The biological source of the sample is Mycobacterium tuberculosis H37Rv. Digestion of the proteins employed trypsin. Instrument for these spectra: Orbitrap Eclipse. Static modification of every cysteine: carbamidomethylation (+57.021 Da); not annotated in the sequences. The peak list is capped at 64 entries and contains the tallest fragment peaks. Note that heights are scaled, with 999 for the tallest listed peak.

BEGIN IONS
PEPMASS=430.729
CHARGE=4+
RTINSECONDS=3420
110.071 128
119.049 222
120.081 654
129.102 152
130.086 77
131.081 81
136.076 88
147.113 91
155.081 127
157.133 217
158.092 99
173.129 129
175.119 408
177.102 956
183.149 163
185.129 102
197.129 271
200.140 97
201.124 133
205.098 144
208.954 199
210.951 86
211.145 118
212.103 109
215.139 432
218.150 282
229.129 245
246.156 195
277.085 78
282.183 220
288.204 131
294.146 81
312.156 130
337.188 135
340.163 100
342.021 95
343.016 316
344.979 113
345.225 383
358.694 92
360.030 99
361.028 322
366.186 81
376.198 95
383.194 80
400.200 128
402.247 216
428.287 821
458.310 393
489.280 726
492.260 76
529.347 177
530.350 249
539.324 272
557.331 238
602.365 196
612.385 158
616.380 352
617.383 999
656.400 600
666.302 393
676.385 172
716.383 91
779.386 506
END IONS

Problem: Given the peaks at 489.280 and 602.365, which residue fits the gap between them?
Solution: The residue matching the gap of 113.085 is leucine or isoleucine (L/I), residue mass 113.084.

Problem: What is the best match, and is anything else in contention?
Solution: VYHHEIPGGQLSNLR (confident)

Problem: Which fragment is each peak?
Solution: 175.119 is y1 +R, 288.204 is y2 +L, 402.247 is y3 +N, 489.280 is y4 +S, 602.365 is y5 +L, 400.200 is b3 +VYH, 666.302 is b5 +HE, 779.386 is b6 +I, 158.092 is y1-NH3, 110.071 is immonium H, 136.076 is immonium Y

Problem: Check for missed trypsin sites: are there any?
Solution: No, none.

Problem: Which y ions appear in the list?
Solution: y1, y2, y3, y4 and y5.

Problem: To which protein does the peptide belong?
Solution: Pyruvate carboxylase (pca, I6YEU0), residues 820 to 834.